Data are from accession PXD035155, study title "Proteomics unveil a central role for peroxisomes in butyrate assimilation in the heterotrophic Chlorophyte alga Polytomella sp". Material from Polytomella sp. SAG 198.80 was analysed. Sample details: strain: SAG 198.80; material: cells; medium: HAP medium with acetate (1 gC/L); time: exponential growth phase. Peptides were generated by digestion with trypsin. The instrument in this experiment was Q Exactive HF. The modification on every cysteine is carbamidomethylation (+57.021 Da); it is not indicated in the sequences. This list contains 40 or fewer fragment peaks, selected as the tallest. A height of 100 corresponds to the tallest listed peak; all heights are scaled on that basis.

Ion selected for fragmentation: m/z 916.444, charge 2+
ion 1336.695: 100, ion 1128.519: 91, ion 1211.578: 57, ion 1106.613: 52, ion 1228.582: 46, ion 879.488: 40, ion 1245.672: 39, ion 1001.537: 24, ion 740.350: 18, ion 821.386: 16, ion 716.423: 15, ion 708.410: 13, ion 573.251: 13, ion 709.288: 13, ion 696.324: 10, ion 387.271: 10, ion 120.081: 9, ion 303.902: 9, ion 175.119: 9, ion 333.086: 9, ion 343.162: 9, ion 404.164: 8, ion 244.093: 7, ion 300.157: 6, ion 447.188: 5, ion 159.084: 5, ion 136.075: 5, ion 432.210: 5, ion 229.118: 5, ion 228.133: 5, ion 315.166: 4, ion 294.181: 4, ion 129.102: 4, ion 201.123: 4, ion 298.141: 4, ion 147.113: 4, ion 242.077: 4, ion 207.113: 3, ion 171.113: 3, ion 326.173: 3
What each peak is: 120.08 F immonium, 136.08 Y immonium, 175.12 y1, 333.09 b3, 387.27 y3, 716.42 y6, 879.49 y7, 1106.61 y9
Candidate peptides:
* GCDVFM[Oxidation]NLYITDVIR, probability 90%
Calculated monoisotopic mass: 1830.8644 Da; Explained intensity: 22%; Cleavages seen: 6 of 14; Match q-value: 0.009